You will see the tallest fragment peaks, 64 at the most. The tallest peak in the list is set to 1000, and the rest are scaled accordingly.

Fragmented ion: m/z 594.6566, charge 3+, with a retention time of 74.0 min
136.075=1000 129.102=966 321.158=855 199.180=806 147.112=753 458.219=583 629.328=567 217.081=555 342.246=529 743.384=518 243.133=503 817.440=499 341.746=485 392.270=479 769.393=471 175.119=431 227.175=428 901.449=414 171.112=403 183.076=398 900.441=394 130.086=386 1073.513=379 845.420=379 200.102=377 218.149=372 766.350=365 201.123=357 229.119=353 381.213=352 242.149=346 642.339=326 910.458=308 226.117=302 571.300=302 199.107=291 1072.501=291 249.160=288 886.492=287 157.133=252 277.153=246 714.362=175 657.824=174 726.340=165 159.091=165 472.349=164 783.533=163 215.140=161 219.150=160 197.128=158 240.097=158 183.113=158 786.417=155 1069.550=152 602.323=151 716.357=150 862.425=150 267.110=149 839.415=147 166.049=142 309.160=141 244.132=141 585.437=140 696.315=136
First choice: ILQINKDDVTALHC(pam)K, probability 0.75 / another sequence or form, probability 0.25
Identified fragments: y1-18 at 129.102, y2 at 321.158, a2 at 199.180, y1 at 147.112, y3 at 458.219, y6 at 743.384, y13-18^2 at 769.393, b2 at 227.175, y1-17 at 130.086, y9 13C at 1073.513, y5 at 642.339, y4 at 571.300, y9 at 1072.501, y12^2 at 714.362, y11^2 at 657.824

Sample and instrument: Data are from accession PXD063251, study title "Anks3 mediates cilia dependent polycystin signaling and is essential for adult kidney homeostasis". This one is from Mus musculus. Sample conditions: strain: Pkd1 flox/flox; Pax8rtTA; TetOCre; material: primary kidney cell culture; extract: anti-Anks3 immunoprecipitate, 75 kDa gel band. The proteins were cleaved with trypsin. Recorded on Q Exactive Plus.